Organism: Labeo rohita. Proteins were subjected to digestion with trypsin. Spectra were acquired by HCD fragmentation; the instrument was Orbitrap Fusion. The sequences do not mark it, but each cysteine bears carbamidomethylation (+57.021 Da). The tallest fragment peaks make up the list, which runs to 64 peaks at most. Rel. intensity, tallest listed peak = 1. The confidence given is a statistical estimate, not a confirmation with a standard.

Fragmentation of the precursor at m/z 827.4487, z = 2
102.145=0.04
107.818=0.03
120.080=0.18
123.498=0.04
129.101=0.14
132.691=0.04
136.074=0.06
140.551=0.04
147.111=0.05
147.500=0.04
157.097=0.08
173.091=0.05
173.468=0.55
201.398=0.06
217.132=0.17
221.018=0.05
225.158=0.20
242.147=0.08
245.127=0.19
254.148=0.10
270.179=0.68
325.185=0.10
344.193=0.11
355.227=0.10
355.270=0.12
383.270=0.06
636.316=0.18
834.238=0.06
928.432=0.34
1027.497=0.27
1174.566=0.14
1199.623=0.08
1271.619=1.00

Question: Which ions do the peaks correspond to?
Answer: y1 +K at 147.111; y8 at 928.432; y9 +V at 1027.497; y10 +F at 1174.566; y11 +P at 1271.619; y11(2+) at 636.316; b2 +VG at 157.097; b3 +I at 270.179; a2 at 129.101; internal-PF-28 at 217.132; internal-PF at 245.127; internal-PFV at 344.193; Imm-F at 120.080

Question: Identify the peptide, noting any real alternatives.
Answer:
1. VGILPFVTGFEEFAK, 0.99

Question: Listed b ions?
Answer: b2 and b3.

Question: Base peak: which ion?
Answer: Peak at m/z 1271.619, assigned y11: the last 11 residues (PFVTGFEEFAK), charge 1+.